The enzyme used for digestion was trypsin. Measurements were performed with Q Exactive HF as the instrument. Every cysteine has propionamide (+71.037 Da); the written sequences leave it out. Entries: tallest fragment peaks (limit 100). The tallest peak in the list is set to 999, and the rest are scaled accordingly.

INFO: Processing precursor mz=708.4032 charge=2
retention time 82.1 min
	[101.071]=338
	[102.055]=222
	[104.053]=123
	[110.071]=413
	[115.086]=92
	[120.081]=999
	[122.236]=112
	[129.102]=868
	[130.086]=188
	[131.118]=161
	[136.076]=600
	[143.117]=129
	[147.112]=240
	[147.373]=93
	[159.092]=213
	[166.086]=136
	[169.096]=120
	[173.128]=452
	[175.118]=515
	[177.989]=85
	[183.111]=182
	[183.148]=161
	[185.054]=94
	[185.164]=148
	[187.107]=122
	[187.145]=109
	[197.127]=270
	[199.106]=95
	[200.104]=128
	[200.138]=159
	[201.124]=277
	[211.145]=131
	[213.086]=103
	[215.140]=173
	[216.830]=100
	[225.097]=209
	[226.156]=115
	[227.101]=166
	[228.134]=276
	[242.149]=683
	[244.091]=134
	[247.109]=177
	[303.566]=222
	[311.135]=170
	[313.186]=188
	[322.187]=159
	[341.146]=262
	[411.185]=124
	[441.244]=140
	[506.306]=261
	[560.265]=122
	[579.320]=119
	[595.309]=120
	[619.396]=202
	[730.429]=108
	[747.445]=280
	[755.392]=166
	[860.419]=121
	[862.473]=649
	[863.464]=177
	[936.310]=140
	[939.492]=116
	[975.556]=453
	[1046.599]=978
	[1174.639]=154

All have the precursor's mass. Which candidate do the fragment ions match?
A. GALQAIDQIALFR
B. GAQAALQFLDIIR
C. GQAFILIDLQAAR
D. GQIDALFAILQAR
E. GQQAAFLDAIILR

GALQAIDQIALFR, option A.

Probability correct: 99%
Assignments: y1 (175.118), y2 (322.187), y4 (506.306), y5 (619.396), y6 (747.445), y7 (862.473), y8 (975.556), y9 (1046.599), y10 (1174.639), b3 (242.149), b5 (441.244), y6-17 (730.429), y10-17^2 (579.320), a2 (101.071), int. ALQ (313.186), immonium F (120.081)